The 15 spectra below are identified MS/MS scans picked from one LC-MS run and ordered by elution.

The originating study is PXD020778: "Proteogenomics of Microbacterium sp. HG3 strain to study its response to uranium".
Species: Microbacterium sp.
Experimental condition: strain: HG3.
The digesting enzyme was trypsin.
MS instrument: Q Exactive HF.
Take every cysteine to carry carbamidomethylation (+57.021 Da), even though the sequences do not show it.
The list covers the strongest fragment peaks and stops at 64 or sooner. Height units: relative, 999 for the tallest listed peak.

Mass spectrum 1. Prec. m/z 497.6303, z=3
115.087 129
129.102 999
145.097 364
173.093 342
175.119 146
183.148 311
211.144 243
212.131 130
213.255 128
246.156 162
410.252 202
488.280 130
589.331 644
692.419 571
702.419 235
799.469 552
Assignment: RPGVPGKPLTIEAR
Posterior probability: 0.99
Mods: none; Mass error: -2.6 ppm; Explained intensity: 60%; Bonds covered: 7 of 13; Precursor neutral mass: 1489.869 Da
Fragment annotation:
- 175.119: y1
- 183.148: PL-CO internal
- 211.144: PL internal
- 246.156: y2
- 410.252: b4
- 488.280: y4
- 589.331: y5
- 692.419: b7
- 702.419: y6
- 799.469: y7

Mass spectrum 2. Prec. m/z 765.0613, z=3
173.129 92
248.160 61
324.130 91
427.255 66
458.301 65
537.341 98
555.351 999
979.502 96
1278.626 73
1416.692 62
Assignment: LAHRDASLDELGHHADPPLTK
Posterior probability: 0.90
Mods: none; Mass error: +0.4 ppm; Explained intensity: 87%; Bonds covered: 5 of 20; Precursor neutral mass: 2292.162 Da
Fragment annotation:
- 248.160: y2
- 324.130: HAD internal
- 458.301: y4
- 537.341: y5-H2O
- 555.351: y5
- 979.502: b9
- 1278.626: b12

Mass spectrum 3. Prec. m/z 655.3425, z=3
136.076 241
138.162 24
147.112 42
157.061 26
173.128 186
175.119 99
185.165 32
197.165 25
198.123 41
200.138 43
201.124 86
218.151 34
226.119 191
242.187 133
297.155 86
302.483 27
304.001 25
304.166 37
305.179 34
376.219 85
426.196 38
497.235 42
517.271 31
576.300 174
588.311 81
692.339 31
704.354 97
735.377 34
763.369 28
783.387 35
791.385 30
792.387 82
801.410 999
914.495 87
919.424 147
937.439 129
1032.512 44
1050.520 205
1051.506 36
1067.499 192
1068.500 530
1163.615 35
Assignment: AKTGGNYASSLLPQAEASAK
Posterior probability: 0.99
Mods: none; Mass error: +2.3 ppm; Explained intensity: 65%; Bonds covered: 12 of 19; Precursor neutral mass: 1963.006 Da
Fragment annotation:
- 136.076: immonium Y
- 147.112: y1
- 198.123: PQ-CO internal
- 200.138: b2
- 201.124: y2-NH3
- 218.151: y2
- 226.119: PQ internal
- 297.155: PQA internal
- 305.179: y3
- 376.219: y4
- 426.196: PQAE internal
- 497.235: PQAEA internal
- 576.300: y6
- 692.339: b7
- 704.354: y7
- 735.377: a8
- 763.369: b8
- 783.387: y8-H2O
- 801.410: y8
- 914.495: y9
- 919.424: b10-H2O
- 937.439: b10
- 1032.512: b11-H2O
- 1050.520: b11
- 1163.615: b12

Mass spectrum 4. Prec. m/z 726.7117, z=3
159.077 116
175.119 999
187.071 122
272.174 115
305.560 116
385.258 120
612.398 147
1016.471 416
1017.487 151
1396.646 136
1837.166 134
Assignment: DATRGWLSEHQDVAPALRR
Posterior probability: 0.90
Mods: none; Mass error: +2.0 ppm; Explained intensity: 75%; Bonds covered: 5 of 18; Precursor neutral mass: 2177.113 Da
Fragment annotation:
- 159.077: a2
- 175.119: y1
- 187.071: b2
- 612.398: y5
- 1016.471: b9
- 1396.646: b12

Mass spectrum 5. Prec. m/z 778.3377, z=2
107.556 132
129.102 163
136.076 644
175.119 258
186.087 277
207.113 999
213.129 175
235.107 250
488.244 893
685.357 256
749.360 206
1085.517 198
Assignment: AYENDDVNFPTDR
Posterior probability: 0.90
Mods: none; Mass error: +1.4 ppm; Explained intensity: 73%; Bonds covered: 4 of 12; Precursor neutral mass: 1554.661 Da
Fragment annotation:
- 136.076: immonium Y
- 175.119: y1
- 207.113: a2
- 235.107: b2
- 488.244: y4
- 749.360: y6

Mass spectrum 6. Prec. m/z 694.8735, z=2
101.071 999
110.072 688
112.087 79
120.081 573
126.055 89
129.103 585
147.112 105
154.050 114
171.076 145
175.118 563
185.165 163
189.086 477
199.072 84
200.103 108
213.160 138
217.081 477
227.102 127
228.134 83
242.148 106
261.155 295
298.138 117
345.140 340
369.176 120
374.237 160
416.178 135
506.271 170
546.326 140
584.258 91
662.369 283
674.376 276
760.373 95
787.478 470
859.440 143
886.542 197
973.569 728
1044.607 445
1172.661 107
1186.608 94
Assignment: SEQASVLQTALNK
Posterior probability: 0.99
Mods: none; Mass error: +1.3 ppm; Explained intensity: 66%; Bonds covered: 10 of 12; Precursor neutral mass: 1387.732 Da
Fragment annotation:
- 101.071: immonium Q
- 129.103: y1-H2O
- 147.112: y1
- 185.165: VL-CO internal
- 189.086: a2
- 199.072: b2-H2O
- 200.103: QA internal
- 213.160: VL internal
- 217.081: b2
- 228.134: LN internal
- 242.148: LQ internal
- 261.155: y2
- 345.140: b3
- 374.237: y3
- 416.178: b4
- 546.326: y5
- 584.258: b6-H2O
- 674.376: y6
- 787.478: y7
- 886.542: y8
- 973.569: y9
- 1044.607: y10
- 1172.661: y11

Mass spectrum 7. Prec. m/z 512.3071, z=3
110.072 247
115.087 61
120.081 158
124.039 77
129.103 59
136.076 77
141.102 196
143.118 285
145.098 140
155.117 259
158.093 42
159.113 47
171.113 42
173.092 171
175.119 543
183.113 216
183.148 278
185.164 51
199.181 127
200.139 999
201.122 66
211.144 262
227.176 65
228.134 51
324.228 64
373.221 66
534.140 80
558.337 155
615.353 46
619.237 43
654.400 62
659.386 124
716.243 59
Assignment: NIPLIIVNREPTR
Posterior probability: 0.90
Mods: none; Mass error: +0.2 ppm; Explained intensity: 35%; Bonds covered: 3 of 12; Precursor neutral mass: 1533.899 Da
Fragment annotation:
- 158.093: y1-NH3
- 175.119: y1
- 200.139: a2
- 228.134: b2
- 324.228: IPL internal
- 373.221: y3
- 654.400: y11²⁺

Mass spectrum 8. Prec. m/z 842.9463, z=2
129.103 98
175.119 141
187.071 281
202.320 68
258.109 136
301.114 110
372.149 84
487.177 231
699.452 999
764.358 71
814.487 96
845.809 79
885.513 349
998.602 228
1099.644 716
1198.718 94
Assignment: DAANDVTIADPLVSKR
Posterior probability: 0.99
Mods: none; Mass error: -0.7 ppm; Explained intensity: 92%; Bonds covered: 10 of 15; Precursor neutral mass: 1683.878 Da
Fragment annotation:
- 175.119: y1
- 187.071: b2
- 258.109: b3
- 301.114: AND internal
- 372.149: b4
- 487.177: b5
- 699.452: y6
- 814.487: y7
- 885.513: y8
- 998.602: y9
- 1099.644: y10
- 1198.718: y11

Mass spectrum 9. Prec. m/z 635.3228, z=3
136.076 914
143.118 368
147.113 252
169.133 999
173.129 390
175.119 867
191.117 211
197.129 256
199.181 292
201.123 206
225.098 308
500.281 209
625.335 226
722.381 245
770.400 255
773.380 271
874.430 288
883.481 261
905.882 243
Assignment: SHIRFELFTTGDEPVR
Posterior probability: 0.90
Mods: none; Mass error: -6.4 ppm; Explained intensity: 35%; Bonds covered: 7 of 15; Precursor neutral mass: 1902.947 Da
Fragment annotation:
- 175.119: y1
- 225.098: b2
- 500.281: y4
- 770.400: b6
- 773.380: y7
- 874.430: y8
- 883.481: b7

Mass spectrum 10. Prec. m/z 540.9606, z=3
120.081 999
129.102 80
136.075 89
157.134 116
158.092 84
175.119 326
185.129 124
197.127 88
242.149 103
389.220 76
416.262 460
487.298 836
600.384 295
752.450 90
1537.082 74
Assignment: QIFLDSESTLAAAVR
Posterior probability: 0.90
Mods: none; Mass error: +5.0 ppm; Explained intensity: 89%; Bonds covered: 6 of 14; Precursor neutral mass: 1619.860 Da
Fragment annotation:
- 120.081: immonium F
- 157.134: LA-CO internal
- 158.092: y1-NH3
- 175.119: y1
- 185.129: LA internal
- 242.149: b2
- 389.220: b3
- 416.262: y4
- 487.298: y5
- 600.384: y6

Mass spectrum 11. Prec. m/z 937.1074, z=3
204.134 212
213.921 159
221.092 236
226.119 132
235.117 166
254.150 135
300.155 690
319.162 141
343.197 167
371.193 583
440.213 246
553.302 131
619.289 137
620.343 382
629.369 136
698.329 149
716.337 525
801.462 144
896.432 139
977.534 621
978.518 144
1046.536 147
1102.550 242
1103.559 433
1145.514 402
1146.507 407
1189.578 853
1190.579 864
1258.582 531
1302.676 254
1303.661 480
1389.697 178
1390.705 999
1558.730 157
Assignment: YGLTAMCVGLGQGGSVIWENPHYDGK
Posterior probability: 0.90
Mods: only the fixed ones; Mass error: +0.1 ppm; Explained intensity: 27%; Bonds covered: 8 of 25; Precursor neutral mass: 2808.300 Da
Fragment annotation:
- 204.134: y2
- 221.092: b2
- 319.162: y3
- 343.197: GLTA internal
- 619.289: y5
- 698.329: y6-H2O
- 716.337: y6
- 1145.514: y9
- 1146.507: y9 M+1
- 1258.582: y10
- 1558.730: y14
Looks chimeric with: ALDALSLSGDEATGANIVR, charge 2, m/z 936.98; its peaks: b3 300.155, b4 371.193, y6 629.369, y8 801.462, y11 1102.550, y12 1189.578, y14 1389.697

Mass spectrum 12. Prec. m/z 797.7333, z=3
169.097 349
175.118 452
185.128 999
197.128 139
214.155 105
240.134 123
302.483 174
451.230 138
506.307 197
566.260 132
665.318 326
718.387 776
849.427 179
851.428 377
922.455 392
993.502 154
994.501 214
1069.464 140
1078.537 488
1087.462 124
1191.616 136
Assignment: GAIGSDAGTGDGAGILTQMPDAFLR
Posterior probability: 0.90
Mods: none; Mass error: +10.2 ppm; Explained intensity: 40%; Bonds covered: 7 of 24; Precursor neutral mass: 2390.178 Da
Fragment annotation:
- 175.118: y1
- 214.155: a3
- 506.307: y4
- 718.387: y6
- 849.427: y7
- 1078.537: y9
- 1087.462: b14
- 1191.616: y10
Looks chimeric with: ALAPAFPHDAEYLAASVVDFER, charge 3, m/z 797.07; its peaks: b2 185.128, y3 451.230, y7 851.428, y8 922.455, y9 993.502

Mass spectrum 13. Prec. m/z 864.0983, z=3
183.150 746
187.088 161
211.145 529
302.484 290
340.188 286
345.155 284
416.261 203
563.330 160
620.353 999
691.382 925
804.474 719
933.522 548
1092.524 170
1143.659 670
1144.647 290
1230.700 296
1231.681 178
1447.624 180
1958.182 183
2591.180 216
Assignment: SAWM(+15.99)NTPDRVWSPLELAGFGLAR
Posterior probability: 0.90
Mods: oxidation on M4; Mass error: -2.6 ppm; Explained intensity: 81%; Bonds covered: 9 of 22; Precursor neutral mass: 2589.273 Da
Fragment annotation:
- 183.150: PL-CO internal
- 211.145: PL internal
- 340.188: PLE internal
- 345.155: b3
- 416.261: y4
- 563.330: y5
- 620.353: y6
- 691.382: y7
- 804.474: y8
- 933.522: y9
- 1143.659: y11
- 1230.700: y12
- 1447.624: b12

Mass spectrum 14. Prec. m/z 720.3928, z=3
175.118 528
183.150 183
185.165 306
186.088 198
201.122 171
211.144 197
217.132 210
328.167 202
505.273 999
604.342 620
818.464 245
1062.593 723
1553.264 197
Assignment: GAGATSIPLELSPFTLVGATTR
Posterior probability: 0.90
Mods: none; Mass error: -3.2 ppm; Explained intensity: 81%; Bonds covered: 6 of 21; Precursor neutral mass: 2158.157 Da
Fragment annotation:
- 175.118: y1
- 183.150: IP-CO internal
- 186.088: b3
- 201.122: SI internal
- 211.144: IP internal
- 505.273: y5
- 604.342: y6
- 818.464: y8
- 1062.593: y10

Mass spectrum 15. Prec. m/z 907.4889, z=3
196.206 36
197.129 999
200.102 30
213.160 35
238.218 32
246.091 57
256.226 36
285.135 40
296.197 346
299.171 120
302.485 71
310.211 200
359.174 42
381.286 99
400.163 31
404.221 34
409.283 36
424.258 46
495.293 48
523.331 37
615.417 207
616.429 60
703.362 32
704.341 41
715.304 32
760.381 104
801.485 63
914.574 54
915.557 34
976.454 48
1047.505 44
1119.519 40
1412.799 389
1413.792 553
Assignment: VPVINALSDDFHPCQLLADLLTIR
Posterior probability: 0.90
Mods: only the fixed ones; Mass error: +3.0 ppm; Explained intensity: 77%; Bonds covered: 9 of 23; Precursor neutral mass: 2719.445 Da
Fragment annotation:
- 197.129: b2
- 213.160: VI internal
- 285.135: FH internal
- 296.197: b3
- 299.171: INA internal
- 381.286: a4
- 400.163: DFH internal
- 409.283: b4
- 424.258: PVIN internal
- 495.293: PVINA internal
- 523.331: b5
- 615.417: y5
- 703.362: b13²⁺
- 801.485: y7
- 914.574: y8
- 1412.799: y12
- 1413.792: y12 M+1